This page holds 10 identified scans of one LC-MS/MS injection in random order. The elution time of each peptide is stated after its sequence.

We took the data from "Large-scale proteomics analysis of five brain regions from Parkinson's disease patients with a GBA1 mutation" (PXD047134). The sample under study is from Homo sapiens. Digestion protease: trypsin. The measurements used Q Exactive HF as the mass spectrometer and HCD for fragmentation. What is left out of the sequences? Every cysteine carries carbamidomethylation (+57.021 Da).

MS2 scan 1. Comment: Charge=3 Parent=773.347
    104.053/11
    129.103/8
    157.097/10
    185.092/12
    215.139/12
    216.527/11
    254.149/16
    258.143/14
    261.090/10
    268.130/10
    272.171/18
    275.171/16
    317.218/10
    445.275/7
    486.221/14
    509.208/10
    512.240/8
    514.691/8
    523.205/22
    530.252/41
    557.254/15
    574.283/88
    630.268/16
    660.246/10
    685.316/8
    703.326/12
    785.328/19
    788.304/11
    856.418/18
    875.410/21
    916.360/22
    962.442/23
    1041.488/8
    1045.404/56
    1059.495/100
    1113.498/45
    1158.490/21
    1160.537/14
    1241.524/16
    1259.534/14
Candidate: MEFHDQQELTPSTAEPSDQK
Assignment confidence: very strong
Explained peaks:
    104.053/11 [imm M]
    129.103/8 [y1-18]
    157.097/10 [int PS-28]
    185.092/12 [int PS]
    215.139/12 [int LT]
    216.527/11 [unknown]
    254.149/16 [unknown]
    258.143/14 [y2-17]
    261.090/10 [b2]
    268.130/10 [unknown]
    272.171/18 [unknown]
    275.171/16 [y2]
    317.218/10 [unknown]
    445.275/7 [unknown]
    486.221/14 [int PSTAE]
    509.208/10 [int HDQQ]
    512.240/8 [unknown]
    514.691/8 [b8-17^2]
    523.205/22 [b8^2]
    530.252/41 [y10^2]
    557.254/15 [y5-17]
    574.283/88 [y5]
    630.268/16 [b10^2]
    660.246/10 [b5]
    685.316/8 [y6-18]
    703.326/12 [y6]
    785.328/19 [unknown]
    788.304/11 [b6]
    856.418/18 [unknown]
    875.410/21 [y8]
    916.360/22 [b7]
    962.442/23 [y9]
    1041.488/8 [y10-18]
    1045.404/56 [b8]
    1059.495/100 [y10]
    1113.498/45 [unknown]
    1158.490/21 [b9]
    1160.537/14 [y11]
    1241.524/16 [b10-18]
    1259.534/14 [b10]
RT (min): 76.4

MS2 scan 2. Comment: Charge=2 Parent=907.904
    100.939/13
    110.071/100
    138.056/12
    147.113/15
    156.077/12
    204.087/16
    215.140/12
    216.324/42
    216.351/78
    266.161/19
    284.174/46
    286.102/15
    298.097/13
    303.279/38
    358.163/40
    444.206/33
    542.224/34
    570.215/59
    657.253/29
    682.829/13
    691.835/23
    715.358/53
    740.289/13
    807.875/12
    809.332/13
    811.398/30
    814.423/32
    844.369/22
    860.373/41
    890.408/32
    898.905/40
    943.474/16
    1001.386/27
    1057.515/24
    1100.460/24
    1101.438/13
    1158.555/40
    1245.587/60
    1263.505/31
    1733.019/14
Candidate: SDTEHSTNEVGTLCHK
Assignment confidence: very strong
Explained peaks:
    100.939/13 [unknown]
    110.071/100 [imm H]
    138.056/12 [unknown]
    147.113/15 [y1]
    156.077/12 [unknown]
    204.087/16 [unknown]
    215.140/12 [int TL]
    216.324/42 [unknown]
    216.351/78 [unknown]
    266.161/19 [y2-18]
    284.174/46 [y2]
    286.102/15 [b3-18]
    298.097/13 [int CH]
    303.279/38 [unknown]
    358.163/40 [unknown]
    444.206/33 [y3]
    542.224/34 [b10-17^2]
    570.215/59 [b5]
    657.253/29 [b6]
    682.829/13 [y12-18^2]
    691.835/23 [y12^2]
    715.358/53 [y6]
    740.289/13 [b7-18]
    807.875/12 [unknown]
    809.332/13 [unknown]
    811.398/30 [unknown]
    814.423/32 [y7]
    844.369/22 [unknown]
    860.373/41 [unknown]
    890.408/32 [unknown]
    898.905/40 [p-18^2]
    943.474/16 [y8]
    1001.386/27 [b9]
    1057.515/24 [y9]
    1100.460/24 [b10]
    1101.438/13 [unknown]
    1158.555/40 [y10]
    1245.587/60 [y11]
    1263.505/31 [unknown]
    1733.019/14 [unknown]
RT (min): 31.9

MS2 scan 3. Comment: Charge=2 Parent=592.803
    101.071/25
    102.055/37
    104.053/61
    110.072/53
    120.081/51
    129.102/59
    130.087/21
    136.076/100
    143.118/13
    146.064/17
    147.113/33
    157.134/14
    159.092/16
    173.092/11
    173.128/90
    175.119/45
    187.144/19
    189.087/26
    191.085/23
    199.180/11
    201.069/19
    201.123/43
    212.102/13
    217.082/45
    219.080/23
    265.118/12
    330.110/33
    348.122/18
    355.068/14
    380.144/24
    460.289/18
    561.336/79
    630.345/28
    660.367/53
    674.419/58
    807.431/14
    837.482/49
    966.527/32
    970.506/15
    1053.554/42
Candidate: MSEYITTALR
Assignment confidence: very strong
Explained peaks:
    101.071/25 [unknown]
    102.055/37 [imm E]
    104.053/61 [imm M]
    110.072/53 [unknown]
    120.081/51 [unknown]
    129.102/59 [unknown]
    130.087/21 [unknown]
    136.076/100 [imm Y]
    143.118/13 [unknown]
    146.064/17 [unknown]
    147.113/33 [unknown]
    157.134/14 [unknown]
    159.092/16 [unknown]
    173.092/11 [int TA]
    173.128/90 [unknown]
    175.119/45 [y1]
    187.144/19 [unknown]
    189.087/26 [int SE-28]
    191.085/23 [a2]
    199.180/11 [unknown]
    201.069/19 [b2-18]
    201.123/43 [unknown]
    212.102/13 [unknown]
    217.082/45 [int SE]
    219.080/23 [b2]
    265.118/12 [unknown]
    330.110/33 [b3-18]
    348.122/18 [b3]
    355.068/14 [unknown]
    380.144/24 [int SEY]
    460.289/18 [y4]
    561.336/79 [y5]
    630.345/28 [unknown]
    660.367/53 [unknown]
    674.419/58 [y6]
    807.431/14 [unknown]
    837.482/49 [y7]
    966.527/32 [y8]
    970.506/15 [unknown]
    1053.554/42 [y9]
RT (min): 99.0

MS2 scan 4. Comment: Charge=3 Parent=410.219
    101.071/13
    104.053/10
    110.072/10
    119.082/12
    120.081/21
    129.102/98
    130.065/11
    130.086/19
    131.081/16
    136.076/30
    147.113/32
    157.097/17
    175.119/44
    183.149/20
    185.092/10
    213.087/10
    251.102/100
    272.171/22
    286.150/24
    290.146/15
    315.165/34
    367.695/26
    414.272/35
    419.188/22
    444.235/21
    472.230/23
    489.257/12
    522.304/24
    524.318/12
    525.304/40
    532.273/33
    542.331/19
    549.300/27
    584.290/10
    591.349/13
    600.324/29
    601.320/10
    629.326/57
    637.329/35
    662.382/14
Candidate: REWKPLEDR
Assignment confidence: very strong
Explained peaks:
    101.071/13 [unknown]
    104.053/10 [unknown]
    110.072/10 [unknown]
    119.082/12 [unknown]
    120.081/21 [unknown]
    129.102/98 [unknown]
    130.065/11 [unknown]
    130.086/19 [unknown]
    131.081/16 [unknown]
    136.076/30 [unknown]
    147.113/32 [unknown]
    157.097/17 [unknown]
    175.119/44 [y1]
    183.149/20 [unknown]
    185.092/10 [unknown]
    213.087/10 [unknown]
    251.102/100 [unknown]
    272.171/22 [unknown]
    286.150/24 [b2]
    290.146/15 [y2]
    315.165/34 [y5^2]
    367.695/26 [unknown]
    414.272/35 [unknown]
    419.188/22 [y3]
    444.235/21 [a3]
    472.230/23 [b3]
    489.257/12 [unknown]
    522.304/24 [unknown]
    524.318/12 [unknown]
    525.304/40 [unknown]
    532.273/33 [y4]
    542.331/19 [unknown]
    549.300/27 [unknown]
    584.290/10 [unknown]
    591.349/13 [unknown]
    600.324/29 [b4]
    601.320/10 [unknown]
    629.326/57 [y5]
    637.329/35 [unknown]
    662.382/14 [unknown]
RT (min): 43.2

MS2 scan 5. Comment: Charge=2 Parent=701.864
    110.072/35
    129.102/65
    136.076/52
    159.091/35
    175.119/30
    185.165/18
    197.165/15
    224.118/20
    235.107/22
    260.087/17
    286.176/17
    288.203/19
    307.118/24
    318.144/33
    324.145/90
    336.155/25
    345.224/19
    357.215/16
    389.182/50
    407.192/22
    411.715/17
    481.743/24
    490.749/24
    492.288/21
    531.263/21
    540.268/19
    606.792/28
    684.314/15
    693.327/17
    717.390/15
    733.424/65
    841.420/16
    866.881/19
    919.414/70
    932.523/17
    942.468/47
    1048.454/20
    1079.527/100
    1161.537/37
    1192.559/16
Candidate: KIIEPMACDGLR
Assignment confidence: very strong
Explained peaks:
    110.072/35 [unknown]
    129.102/65 [unknown]
    136.076/52 [unknown]
    159.091/35 [unknown]
    175.119/30 [y1]
    185.165/18 [unknown]
    197.165/15 [unknown]
    224.118/20 [unknown]
    235.107/22 [unknown]
    260.087/17 [unknown]
    286.176/17 [unknown]
    288.203/19 [y2]
    307.118/24 [unknown]
    318.144/33 [unknown]
    324.145/90 [unknown]
    336.155/25 [unknown]
    345.224/19 [y3]
    357.215/16 [unknown]
    389.182/50 [unknown]
    407.192/22 [unknown]
    411.715/17 [unknown]
    481.743/24 [unknown]
    490.749/24 [unknown]
    492.288/21 [unknown]
    531.263/21 [unknown]
    540.268/19 [unknown]
    606.792/28 [unknown]
    684.314/15 [unknown]
    693.327/17 [unknown]
    717.390/15 [unknown]
    733.424/65 [unknown]
    841.420/16 [unknown]
    866.881/19 [unknown]
    919.414/70 [y8]
    932.523/17 [unknown]
    942.468/47 [unknown]
    1048.454/20 [y9]
    1079.527/100 [unknown]
    1161.537/37 [y10]
    1192.559/16 [unknown]
RT (min): 79.4

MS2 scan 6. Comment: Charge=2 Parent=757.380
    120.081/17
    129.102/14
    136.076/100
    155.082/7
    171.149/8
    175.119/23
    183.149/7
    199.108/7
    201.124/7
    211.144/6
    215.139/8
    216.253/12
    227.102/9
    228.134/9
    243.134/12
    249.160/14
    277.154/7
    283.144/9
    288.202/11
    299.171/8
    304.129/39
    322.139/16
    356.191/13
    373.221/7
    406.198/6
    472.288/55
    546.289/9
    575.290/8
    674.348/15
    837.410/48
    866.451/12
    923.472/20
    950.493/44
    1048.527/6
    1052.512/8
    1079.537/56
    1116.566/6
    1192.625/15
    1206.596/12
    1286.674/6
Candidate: ASYLEIYQEEIR
Assignment confidence: very strong
Explained peaks:
    120.081/17 [unknown]
    129.102/14 [unknown]
    136.076/100 [imm Y]
    155.082/7 [unknown]
    171.149/8 [unknown]
    175.119/23 [y1]
    183.149/7 [unknown]
    199.108/7 [unknown]
    201.124/7 [unknown]
    211.144/6 [unknown]
    215.139/8 [int LE-28]
    216.253/12 [unknown]
    227.102/9 [unknown]
    228.134/9 [unknown]
    243.134/12 [int LE]
    249.160/14 [int YL-28]
    277.154/7 [int YL]
    283.144/9 [unknown]
    288.202/11 [y2]
    299.171/8 [unknown]
    304.129/39 [b3-18]
    322.139/16 [b3]
    356.191/13 [unknown]
    373.221/7 [unknown]
    406.198/6 [int YLE]
    472.288/55 [unknown]
    546.289/9 [y4]
    575.290/8 [unknown]
    674.348/15 [y5]
    837.410/48 [y6]
    866.451/12 [unknown]
    923.472/20 [unknown]
    950.493/44 [y7]
    1048.527/6 [unknown]
    1052.512/8 [unknown]
    1079.537/56 [y8]
    1116.566/6 [unknown]
    1192.625/15 [y9]
    1206.596/12 [unknown]
    1286.674/6 [unknown]
RT (min): 131.3

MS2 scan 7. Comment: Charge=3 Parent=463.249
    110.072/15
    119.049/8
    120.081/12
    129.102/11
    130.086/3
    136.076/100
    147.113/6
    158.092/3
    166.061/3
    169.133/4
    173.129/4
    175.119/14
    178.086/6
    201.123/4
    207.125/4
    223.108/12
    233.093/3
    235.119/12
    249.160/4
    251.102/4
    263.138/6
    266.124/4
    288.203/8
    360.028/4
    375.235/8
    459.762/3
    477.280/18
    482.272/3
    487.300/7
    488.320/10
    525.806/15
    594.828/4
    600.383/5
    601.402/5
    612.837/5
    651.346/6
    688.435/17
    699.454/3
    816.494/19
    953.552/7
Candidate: YSSPHQSLLSIR
Assignment confidence: very strong
Explained peaks:
    110.072/15 [imm H]
    119.049/8 [unknown]
    120.081/12 [unknown]
    129.102/11 [unknown]
    130.086/3 [unknown]
    136.076/100 [imm Y]
    147.113/6 [unknown]
    158.092/3 [y1-17]
    166.061/3 [unknown]
    169.133/4 [unknown]
    173.129/4 [int SL-28]
    175.119/14 [y1]
    178.086/6 [unknown]
    201.123/4 [int SL]
    207.125/4 [int PH-28]
    223.108/12 [a2]
    233.093/3 [b2-18]
    235.119/12 [int PH]
    249.160/4 [unknown]
    251.102/4 [b2]
    263.138/6 [unknown]
    266.124/4 [int HQ]
    288.203/8 [y2]
    360.028/4 [unknown]
    375.235/8 [y3]
    459.762/3 [unknown]
    477.280/18 [y8^2]
    482.272/3 [unknown]
    487.300/7 [unknown]
    488.320/10 [y4]
    525.806/15 [y9^2]
    594.828/4 [unknown]
    600.383/5 [unknown]
    601.402/5 [y5]
    612.837/5 [y11^2]
    651.346/6 [unknown]
    688.435/17 [y6]
    699.454/3 [unknown]
    816.494/19 [y7]
    953.552/7 [y8]
RT (min): 83.0

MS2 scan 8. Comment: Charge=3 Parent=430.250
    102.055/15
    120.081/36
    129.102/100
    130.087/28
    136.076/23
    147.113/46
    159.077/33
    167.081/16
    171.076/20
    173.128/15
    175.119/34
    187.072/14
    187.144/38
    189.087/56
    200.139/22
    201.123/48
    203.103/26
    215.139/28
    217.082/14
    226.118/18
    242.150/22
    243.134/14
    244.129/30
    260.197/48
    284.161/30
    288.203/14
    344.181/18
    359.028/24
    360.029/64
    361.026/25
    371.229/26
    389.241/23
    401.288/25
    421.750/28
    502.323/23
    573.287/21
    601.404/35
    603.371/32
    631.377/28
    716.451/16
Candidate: SEDKILTIEIK
Assignment confidence: very strong
Explained peaks:
    102.055/15 [imm E]
    120.081/36 [unknown]
    129.102/100 [y1-18]
    130.087/28 [y1-17]
    136.076/23 [unknown]
    147.113/46 [y1]
    159.077/33 [unknown]
    167.081/16 [unknown]
    171.076/20 [unknown]
    173.128/15 [unknown]
    175.119/34 [unknown]
    187.072/14 [unknown]
    187.144/38 [unknown]
    189.087/56 [a2]
    200.139/22 [unknown]
    201.123/48 [unknown]
    203.103/26 [unknown]
    215.139/28 [unknown]
    217.082/14 [b2]
    226.118/18 [unknown]
    242.150/22 [unknown]
    243.134/14 [unknown]
    244.129/30 [unknown]
    260.197/48 [y2]
    284.161/30 [unknown]
    288.203/14 [unknown]
    344.181/18 [int TIE]
    359.028/24 [unknown]
    360.029/64 [unknown]
    361.026/25 [unknown]
    371.229/26 [y3-18]
    389.241/23 [y3]
    401.288/25 [unknown]
    421.750/28 [unknown]
    502.323/23 [y4]
    573.287/21 [b5]
    601.404/35 [unknown]
    603.371/32 [y5]
    631.377/28 [unknown]
    716.451/16 [y6]
RT (min): 102.6

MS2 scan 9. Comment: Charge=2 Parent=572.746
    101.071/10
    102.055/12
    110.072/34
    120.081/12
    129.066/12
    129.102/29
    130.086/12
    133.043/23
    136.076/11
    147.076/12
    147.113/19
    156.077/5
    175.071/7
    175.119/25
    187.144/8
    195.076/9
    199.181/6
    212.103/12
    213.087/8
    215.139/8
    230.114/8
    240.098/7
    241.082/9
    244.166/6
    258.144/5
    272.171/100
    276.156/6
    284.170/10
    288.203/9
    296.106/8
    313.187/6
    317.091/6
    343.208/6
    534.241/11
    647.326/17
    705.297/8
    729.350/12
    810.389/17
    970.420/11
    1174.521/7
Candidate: SSCYLEEEK
Assignment confidence: very strong
Explained peaks:
    101.071/10 [unknown]
    102.055/12 [imm E]
    110.072/34 [unknown]
    120.081/12 [unknown]
    129.066/12 [unknown]
    129.102/29 [y1-18]
    130.086/12 [y1-17]
    133.043/23 [imm C(cam)]
    136.076/11 [imm Y]
    147.076/12 [a2]
    147.113/19 [y1]
    156.077/5 [unknown]
    175.071/7 [b2]
    175.119/25 [unknown]
    187.144/8 [unknown]
    195.076/9 [unknown]
    199.181/6 [unknown]
    212.103/12 [unknown]
    213.087/8 [unknown]
    215.139/8 [unknown]
    230.114/8 [unknown]
    240.098/7 [unknown]
    241.082/9 [unknown]
    244.166/6 [unknown]
    258.144/5 [y2-18]
    272.171/100 [unknown]
    276.156/6 [y2]
    284.170/10 [unknown]
    288.203/9 [unknown]
    296.106/8 [unknown]
    313.187/6 [unknown]
    317.091/6 [b3-18]
    343.208/6 [unknown]
    534.241/11 [y4]
    647.326/17 [y5]
    705.297/8 [unknown]
    729.350/12 [unknown]
    810.389/17 [y6]
    970.420/11 [y7]
    1174.521/7 [unknown]
RT (min): 41.8

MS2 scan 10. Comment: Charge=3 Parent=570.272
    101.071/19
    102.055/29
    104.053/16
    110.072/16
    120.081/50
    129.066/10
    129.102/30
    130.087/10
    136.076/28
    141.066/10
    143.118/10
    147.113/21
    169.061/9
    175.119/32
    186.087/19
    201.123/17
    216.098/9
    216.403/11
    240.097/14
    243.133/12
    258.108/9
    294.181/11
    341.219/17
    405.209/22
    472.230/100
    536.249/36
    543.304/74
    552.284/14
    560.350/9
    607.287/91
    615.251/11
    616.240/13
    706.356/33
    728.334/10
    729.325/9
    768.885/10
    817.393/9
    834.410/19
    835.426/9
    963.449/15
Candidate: ANTGSAMLEQVAMTER
Assignment confidence: very strong
Explained peaks:
    101.071/19 [imm Q]
    102.055/29 [imm E]
    104.053/16 [imm M]
    110.072/16 [unknown]
    120.081/50 [unknown]
    129.066/10 [unknown]
    129.102/30 [unknown]
    130.087/10 [unknown]
    136.076/28 [unknown]
    141.066/10 [unknown]
    143.118/10 [unknown]
    147.113/21 [unknown]
    169.061/9 [b2-17]
    175.119/32 [y1]
    186.087/19 [b2]
    201.123/17 [unknown]
    216.098/9 [int GSA]
    216.403/11 [unknown]
    240.097/14 [unknown]
    243.133/12 [unknown]
    258.108/9 [unknown]
    294.181/11 [unknown]
    341.219/17 [unknown]
    405.209/22 [y3]
    472.230/100 [unknown]
    536.249/36 [y4]
    543.304/74 [unknown]
    552.284/14 [unknown]
    560.350/9 [unknown]
    607.287/91 [y5]
    615.251/11 [b7-18]
    616.240/13 [b7-17]
    706.356/33 [y6]
    728.334/10 [b8-18]
    729.325/9 [b8-17]
    768.885/10 [unknown]
    817.393/9 [y7-17]
    834.410/19 [y7]
    835.426/9 [unknown]
    963.449/15 [y8]
RT (min): 113.2